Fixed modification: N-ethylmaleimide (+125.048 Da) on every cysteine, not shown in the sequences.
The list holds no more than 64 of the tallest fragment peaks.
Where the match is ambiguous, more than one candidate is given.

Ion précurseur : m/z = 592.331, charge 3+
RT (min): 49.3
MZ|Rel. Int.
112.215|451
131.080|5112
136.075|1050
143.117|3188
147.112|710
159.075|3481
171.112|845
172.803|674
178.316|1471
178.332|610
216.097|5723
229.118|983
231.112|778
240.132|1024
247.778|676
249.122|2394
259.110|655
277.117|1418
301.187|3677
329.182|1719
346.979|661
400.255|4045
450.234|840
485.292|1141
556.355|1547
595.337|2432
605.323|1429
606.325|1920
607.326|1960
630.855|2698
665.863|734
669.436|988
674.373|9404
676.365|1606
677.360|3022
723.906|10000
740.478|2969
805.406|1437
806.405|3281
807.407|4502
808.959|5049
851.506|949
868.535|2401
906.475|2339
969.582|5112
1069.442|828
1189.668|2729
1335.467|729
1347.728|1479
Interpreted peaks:
| m/z | ion |
|---|---|
| 147.11 | y1 +K |
| 400.26 | y4 +PGV |
| 556.36 | y5 +R |
| 669.44 | y6 +L |
| 740.48 | y7 +A |
| 868.54 | y8 +Q |
| 969.58 | y9 +T |
| 485.29 | y9^2 |
| 1189.67 | y11 +GY |
| 595.34 | y11^2 |
| 630.86 | y12^2 +A |
| 1347.73 | y13 +S |
| 674.37 | y13^2 |
| 723.91 | y14^2 +V |
| 808.96 | y16^2 +GI |
| 159.08 | b2 +SA |
| 216.10 | b3 +G |
| 329.18 | b4 +I |
| 806.41 | b9 |
| 851.51 | y8-17 |
| 665.86 | y13-17^2 |
| 131.08 | a2 |
| 301.19 | a4 |
| 143.12 | internal GI-28 |
| 171.11 | internal GI |
| 136.08 | Y immonium |
Possible peptides:
  SAGIVSAGYTQALRPGVK (confidence 0.99)
Elemental formula: C78H131N23O24
Calculated mass: 1773.9737 Da
Intensity explained: 72%
Bond coverage: 13 of 17
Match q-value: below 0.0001
Observed mass: 1773.971 Da
Cleavage: one end was not made by the enzyme

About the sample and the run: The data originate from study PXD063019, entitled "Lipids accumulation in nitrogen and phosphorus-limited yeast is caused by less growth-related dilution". The study's record names Yarrowia lipolytica and Rhodotorula toruloides. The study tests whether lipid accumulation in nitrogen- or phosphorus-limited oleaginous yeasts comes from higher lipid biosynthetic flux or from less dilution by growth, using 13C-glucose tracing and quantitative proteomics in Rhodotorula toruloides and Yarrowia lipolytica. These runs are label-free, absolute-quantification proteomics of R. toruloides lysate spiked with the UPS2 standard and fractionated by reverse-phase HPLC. Sample details: strain: IFO0880; material: cells; method: label-free data-dependent acquisition, Orbitrap Fusion Lumos. The protein sample was treated with trypsin for digestion. Note that fragmentation was by HCD.